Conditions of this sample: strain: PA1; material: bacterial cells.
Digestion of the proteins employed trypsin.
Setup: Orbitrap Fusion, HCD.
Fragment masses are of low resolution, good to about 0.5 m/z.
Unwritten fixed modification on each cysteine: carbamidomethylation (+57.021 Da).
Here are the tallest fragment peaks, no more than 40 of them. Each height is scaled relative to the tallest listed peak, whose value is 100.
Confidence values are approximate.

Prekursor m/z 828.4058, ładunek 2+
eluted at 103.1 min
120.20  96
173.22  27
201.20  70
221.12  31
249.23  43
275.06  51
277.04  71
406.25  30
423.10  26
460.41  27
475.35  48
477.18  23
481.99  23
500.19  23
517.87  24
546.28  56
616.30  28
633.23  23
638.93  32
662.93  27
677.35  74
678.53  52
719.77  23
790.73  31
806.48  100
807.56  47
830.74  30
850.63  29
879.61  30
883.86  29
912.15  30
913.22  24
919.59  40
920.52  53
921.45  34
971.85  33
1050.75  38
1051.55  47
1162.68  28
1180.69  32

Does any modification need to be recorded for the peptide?
No modification to report.

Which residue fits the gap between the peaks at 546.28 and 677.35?
A residue mass of 131.04, that of methionine (M), matches the observed gap of 131.07.

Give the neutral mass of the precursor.
It comes to 1654.797 Da, via (m/z − 1.00728) × 2.

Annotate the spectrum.
y(8) at 806.48, F immonium at 120.20, y(7) at 677.35, b(2) at 201.20, y(6) at 546.28, y(3) at 275.06, y(5) at 475.35, y(8) iso1 at 807.56, y(9) at 919.59, y(10) at 1050.75, b(7) at 850.63, y(11)-NH3 at 1162.68, a(2) at 173.22, y(9) 2+ at 460.41, b(4) at 477.18

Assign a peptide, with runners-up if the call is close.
{"VTFEEMLEMASLGAK": "very strong, 99%"}